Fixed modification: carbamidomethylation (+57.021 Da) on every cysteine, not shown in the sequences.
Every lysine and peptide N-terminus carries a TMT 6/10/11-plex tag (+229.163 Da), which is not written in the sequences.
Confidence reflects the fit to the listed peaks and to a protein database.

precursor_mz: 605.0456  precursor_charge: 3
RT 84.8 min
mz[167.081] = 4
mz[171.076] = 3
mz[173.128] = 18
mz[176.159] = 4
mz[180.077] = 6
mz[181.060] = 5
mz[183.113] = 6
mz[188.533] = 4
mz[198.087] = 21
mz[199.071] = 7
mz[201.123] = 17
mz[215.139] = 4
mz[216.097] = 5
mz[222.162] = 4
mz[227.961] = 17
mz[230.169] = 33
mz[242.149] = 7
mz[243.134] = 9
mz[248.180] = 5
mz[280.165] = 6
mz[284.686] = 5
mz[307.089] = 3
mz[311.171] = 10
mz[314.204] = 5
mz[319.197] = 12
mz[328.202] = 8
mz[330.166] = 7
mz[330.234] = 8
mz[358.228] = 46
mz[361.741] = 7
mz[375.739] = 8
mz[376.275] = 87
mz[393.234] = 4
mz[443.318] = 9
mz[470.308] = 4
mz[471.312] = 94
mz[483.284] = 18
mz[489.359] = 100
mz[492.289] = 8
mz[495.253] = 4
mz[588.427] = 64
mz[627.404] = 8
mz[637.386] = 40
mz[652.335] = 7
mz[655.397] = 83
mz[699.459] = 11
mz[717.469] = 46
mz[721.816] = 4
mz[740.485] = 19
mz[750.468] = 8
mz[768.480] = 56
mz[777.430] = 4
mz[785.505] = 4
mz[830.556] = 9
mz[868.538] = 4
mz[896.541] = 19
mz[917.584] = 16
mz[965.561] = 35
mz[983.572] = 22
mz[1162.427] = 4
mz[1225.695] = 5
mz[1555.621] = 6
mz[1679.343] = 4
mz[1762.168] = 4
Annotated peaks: 489.359 y2, 471.312 b2, 376.275 y1, 655.397 b4, 588.427 y3, 768.480 b5, 358.228 b1, 717.469 y4, 637.386 b4-H2O, 965.561 b7-H2O, 230.169 intact tag, 983.572 b7, 198.087 internal QS-H2O, 896.541 b6, 740.485 a5, 173.128 internal SL-CO, 201.123 internal SL, 917.584 y6, 699.459 y4-H2O, 443.318 a2, 830.556 y5, 243.134 internal LE, 330.234 a1, 627.404 a4, 750.468 b5-H2O, 242.149 internal LQ, 330.166 internal SLE, 183.113 internal SL-H2O, 1225.695 b9, 216.097 internal QS, 215.139 internal LE-CO, 868.538 a6
Match: QLPSLQSLEVLK
Assignment confidence: high
Modifications: only the fixed ones
Formula: C77[13C]8H147N17[15N]2O23
Intensity explained: 82%
Bonds covered: 10 of 11
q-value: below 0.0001
Protein: Protein flightless-1 (fliI, Q24020)
Residues the ladder does not order: P3-S4

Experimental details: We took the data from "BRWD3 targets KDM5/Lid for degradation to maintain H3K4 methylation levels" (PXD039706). The material is from Drosophila melanogaster. Experimental condition: material: embryos; time: 18-24 h after egg laying; extract: anti-HA immunoprecipitation; mixed conditions: BRWD3-HA IP and Oregon-R control IP, 3 replicates each. Protein digestion was performed with trypsin. Instrument: Orbitrap Fusion (fragmentation by HCD).